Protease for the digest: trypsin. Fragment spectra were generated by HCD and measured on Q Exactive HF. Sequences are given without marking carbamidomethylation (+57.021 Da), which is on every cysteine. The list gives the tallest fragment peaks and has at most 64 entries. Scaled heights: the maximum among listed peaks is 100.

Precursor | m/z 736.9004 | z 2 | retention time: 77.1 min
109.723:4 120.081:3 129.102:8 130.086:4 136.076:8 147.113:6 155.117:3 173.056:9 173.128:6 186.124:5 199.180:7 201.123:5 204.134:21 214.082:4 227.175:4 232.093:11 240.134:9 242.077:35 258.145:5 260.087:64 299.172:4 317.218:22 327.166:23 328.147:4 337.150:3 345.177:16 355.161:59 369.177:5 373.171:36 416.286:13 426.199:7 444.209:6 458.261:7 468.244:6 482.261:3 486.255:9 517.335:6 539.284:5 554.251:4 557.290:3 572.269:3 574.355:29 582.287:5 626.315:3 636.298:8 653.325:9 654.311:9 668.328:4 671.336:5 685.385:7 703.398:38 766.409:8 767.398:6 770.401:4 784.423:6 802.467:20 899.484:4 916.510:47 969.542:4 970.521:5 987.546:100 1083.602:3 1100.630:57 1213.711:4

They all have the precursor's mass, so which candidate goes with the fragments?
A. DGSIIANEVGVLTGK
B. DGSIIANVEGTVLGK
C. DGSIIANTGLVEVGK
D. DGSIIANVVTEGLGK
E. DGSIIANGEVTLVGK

Best fit: B
Looking at matched b and y ions, we get 15 for A, 19 for B, 13 for C, 17 for D and 15 for E.

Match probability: 0.99
Assigned peaks: y1 = 147.11 | y2 = 204.13 | y3 = 317.22 | y4 = 416.29 | y5 = 517.34 | y6 = 574.36 | y7 = 703.40 | y8 = 802.47 | y9 = 916.51 | y10 = 987.55 | y11 = 1100.63 | y12 = 1213.71 | b2 = 173.06 | b3 = 260.09 | b4 = 373.17 | b5 = 486.26 | b6 = 557.29 | b7 = 671.34 | b8 = 770.40 | y1-H2O = 129.10 | y1-NH3 = 130.09 | y2-H2O = 186.12 | y7-H2O = 685.39 | y9-NH3 = 899.48 | y10-H2O = 969.54 | y10-NH3 = 970.52 | y11-NH3 = 1083.60 | b3-H2O = 242.08 | b4-H2O = 355.16 | b5-H2O = 468.24 | b6-H2O = 539.28 | b7-H2O = 653.33 | b7-NH3 = 654.31 | a3 = 232.09 | a4 = 345.18 | a5 = 458.26 | SI-CO internal = 173.13 | II-CO internal = 199.18 | SI internal = 201.12 | II internal = 227.18 | GSI-H2O internal = 240.13 | GSI internal = 258.15 | IAN internal = 299.17